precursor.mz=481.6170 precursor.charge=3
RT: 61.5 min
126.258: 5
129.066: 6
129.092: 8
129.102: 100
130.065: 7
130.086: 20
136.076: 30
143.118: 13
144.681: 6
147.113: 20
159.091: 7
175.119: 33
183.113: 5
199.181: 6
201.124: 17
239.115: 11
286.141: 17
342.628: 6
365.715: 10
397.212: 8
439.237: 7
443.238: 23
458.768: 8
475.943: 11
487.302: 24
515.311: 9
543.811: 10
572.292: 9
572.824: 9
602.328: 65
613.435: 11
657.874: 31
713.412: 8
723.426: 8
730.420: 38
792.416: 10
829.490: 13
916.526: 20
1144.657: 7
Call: KGLDLSVKDLQAR
Probability correct: 99%
Lower-ranked matches: none
Molecular formula: C62H111N19O20
Theoretical neutral mass: 1441.8253 Da
Matched intensity: 50%
Bond coverage: 9 of 12
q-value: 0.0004
Measured neutral mass: 1441.829 Da
Order not fixed by the main ion series: G2-L3, L10-A12
Peak labels: 175.119 [y1], 487.302 [y4], 602.328 [y5], 730.420 [y6], 365.715 [y6^2+], 829.490 [y7], 916.526 [y8], 458.768 [y8^2+], 515.311 [y9^2+], 572.824 [y10^2+], 657.874 [y12^2+], 713.412 [b7], 397.212 [b4-NH3], 475.943 [prec-NH3^3+], 183.113 [int LS-H2O], 201.124 [int LS], 286.141 [int GLD]

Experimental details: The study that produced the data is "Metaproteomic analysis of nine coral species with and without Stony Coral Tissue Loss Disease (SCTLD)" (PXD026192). Sample conditions: organism: Pseudodiploria strigosa; material: coral nubbin (tissue with skeleton). Protease for the digest: trypsin. Analysis was carried out on Orbitrap Fusion Lumos.